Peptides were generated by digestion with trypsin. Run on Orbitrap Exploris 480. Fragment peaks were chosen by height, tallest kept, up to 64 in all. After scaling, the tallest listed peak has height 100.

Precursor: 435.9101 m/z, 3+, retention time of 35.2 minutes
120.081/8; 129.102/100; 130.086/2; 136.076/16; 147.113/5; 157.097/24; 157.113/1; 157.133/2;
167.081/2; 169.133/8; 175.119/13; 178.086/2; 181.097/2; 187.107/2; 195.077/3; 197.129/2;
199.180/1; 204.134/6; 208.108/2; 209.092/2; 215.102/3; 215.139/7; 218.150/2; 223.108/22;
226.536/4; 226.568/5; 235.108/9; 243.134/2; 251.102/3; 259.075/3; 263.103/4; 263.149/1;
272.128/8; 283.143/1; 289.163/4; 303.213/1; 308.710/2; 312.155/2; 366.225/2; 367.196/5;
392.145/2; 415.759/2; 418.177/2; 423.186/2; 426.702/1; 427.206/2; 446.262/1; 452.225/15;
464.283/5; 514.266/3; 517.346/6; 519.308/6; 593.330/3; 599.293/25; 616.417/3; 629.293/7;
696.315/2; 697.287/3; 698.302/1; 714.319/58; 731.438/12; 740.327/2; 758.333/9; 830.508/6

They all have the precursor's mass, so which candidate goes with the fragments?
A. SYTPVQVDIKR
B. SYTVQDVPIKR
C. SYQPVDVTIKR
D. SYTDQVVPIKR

Answer: C
Ion types: b and y; matched: 3 for A, 3 for B, 11 for C and 3 for D.

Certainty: confident
Assigned peaks:
223.108: a2
136.076: Imm-Y
175.119: y1
731.438: y6
519.308: y9-18^2
517.346: y4
830.508: y7
464.283: y8^2
616.417: y5
251.102: b2
312.155: internal-PVD
308.710: y5^2
415.759: y7^2
366.225: y6^2
303.213: y2